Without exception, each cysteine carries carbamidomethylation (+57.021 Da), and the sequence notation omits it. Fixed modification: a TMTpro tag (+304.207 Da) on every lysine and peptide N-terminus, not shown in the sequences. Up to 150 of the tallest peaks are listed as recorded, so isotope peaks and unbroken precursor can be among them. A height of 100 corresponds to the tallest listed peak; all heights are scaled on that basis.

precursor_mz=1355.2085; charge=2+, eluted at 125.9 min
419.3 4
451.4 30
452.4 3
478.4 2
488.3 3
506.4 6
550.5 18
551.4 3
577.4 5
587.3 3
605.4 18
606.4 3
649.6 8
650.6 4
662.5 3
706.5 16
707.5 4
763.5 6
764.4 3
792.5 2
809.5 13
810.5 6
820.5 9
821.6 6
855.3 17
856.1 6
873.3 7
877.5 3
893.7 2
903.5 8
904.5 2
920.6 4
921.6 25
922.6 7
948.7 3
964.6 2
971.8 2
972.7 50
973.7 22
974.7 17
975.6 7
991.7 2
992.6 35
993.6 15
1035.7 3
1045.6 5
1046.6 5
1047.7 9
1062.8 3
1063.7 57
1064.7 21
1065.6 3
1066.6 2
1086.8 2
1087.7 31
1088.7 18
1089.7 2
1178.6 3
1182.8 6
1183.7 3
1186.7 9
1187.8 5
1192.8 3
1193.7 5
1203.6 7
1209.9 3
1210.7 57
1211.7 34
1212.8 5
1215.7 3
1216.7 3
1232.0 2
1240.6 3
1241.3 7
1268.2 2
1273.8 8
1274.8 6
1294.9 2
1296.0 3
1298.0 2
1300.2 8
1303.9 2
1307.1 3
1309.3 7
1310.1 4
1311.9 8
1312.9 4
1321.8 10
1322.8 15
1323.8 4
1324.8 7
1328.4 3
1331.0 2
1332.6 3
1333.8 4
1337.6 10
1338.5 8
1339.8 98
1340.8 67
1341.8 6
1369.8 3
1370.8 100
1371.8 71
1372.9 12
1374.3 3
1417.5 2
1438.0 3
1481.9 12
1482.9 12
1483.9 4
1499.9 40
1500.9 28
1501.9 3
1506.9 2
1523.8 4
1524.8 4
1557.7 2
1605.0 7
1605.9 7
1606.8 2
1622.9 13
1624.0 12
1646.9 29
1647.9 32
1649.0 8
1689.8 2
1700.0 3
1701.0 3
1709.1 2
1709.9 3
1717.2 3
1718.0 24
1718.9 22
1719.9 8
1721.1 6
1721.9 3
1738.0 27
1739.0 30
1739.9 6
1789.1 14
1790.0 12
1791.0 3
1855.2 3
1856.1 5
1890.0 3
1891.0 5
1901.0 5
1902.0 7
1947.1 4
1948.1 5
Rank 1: NSVTGGTAAFEPSVDYCVVK
How sure: very strong, 99%
PTMs: only the fixed ones
Elemental formula: C107[13C]14H191N25[15N]4O38S
Calculated monoisotopic mass: 2708.3977 Da
Mass error: +1.8 ppm
Share of listed intensity explained: 79%
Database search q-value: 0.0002
From protein: Multifunctional protein CAD (CAD, P27708)
Species: Homo sapiens
Measured neutral mass: 2708.402 Da
Order not shown by the fragments: none
Assigned peaks: 419.3 b1, 451.4 y1, 452.4 y1 isotope, 478.4 a2, 506.4 b2, 550.5 y2, 551.4 y2 isotope, 577.4 a3, 587.3 b3-H2O, 605.4 b3, 606.4 b3 isotope, 649.6 y3, 650.6 y3 isotope, 706.5 b4, 707.5 b4 isotope, 763.5 b5, 764.4 b5 isotope, 809.5 y4, 810.5 y4 isotope, 820.5 b6, 903.5 b7-H2O, 921.6 b7, 922.6 b7 isotope, 964.6 a8, 972.7 y5, 973.7 y5 isotope, 992.6 b8, 993.6 b8 isotope, 1035.7 a9, 1045.6 b9-H2O, 1063.7 b9, 1064.7 b9 isotope, 1087.7 y6, 1088.7 y6 isotope, 1182.8 a10, 1186.7 y7, 1187.8 y7 isotope, 1192.8 b10-H2O, 1193.7 b10-NH3, 1210.7 b10, 1211.7 b10 isotope, 1273.8 y8, 1274.8 y8 isotope, 1321.8 b11-H2O, 1322.8 b11-NH3, 1323.8 b11-NH3 isotope, 1339.8 b11, 1340.8 b11 isotope, 1370.8 y9, 1371.8 y9 isotope, 1481.9 y10-H2O, 1499.9 y10, 1500.9 y10 isotope, 1523.8 b13, 1524.8 b13 isotope, 1605.0 b14-H2O, 1622.9 b14, 1624.0 b14 isotope, 1646.9 y11, 1647.9 y11 isotope, 1700.0 y12-H2O, 1709.9 a15, 1718.0 y12, 1718.9 y12 isotope, 1738.0 b15, 1739.0 b15 isotope, 1789.1 y13, 1790.0 y13 isotope, 1890.0 y14, 1901.0 b16, 1902.0 b16 isotope, 1947.1 y15, 1948.1 y15 isotope

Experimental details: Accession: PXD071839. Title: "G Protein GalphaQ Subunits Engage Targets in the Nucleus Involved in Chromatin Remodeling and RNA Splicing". The sample was prepared from Homo sapiens. Experimental condition: strain: HEK293A; material: cells; extract: streptavidin pulldown of biotinylated proteins; multiplexed conditions: Galphaq(Q209L)-TurboID, Galphaq(wild type)-TurboID, TurboID-CaaX control. Protein cleavage by trypsin. MS instrument: Orbitrap Fusion | fragmentation: CID. The fragment scans are low resolution (about ±0.5 m/z).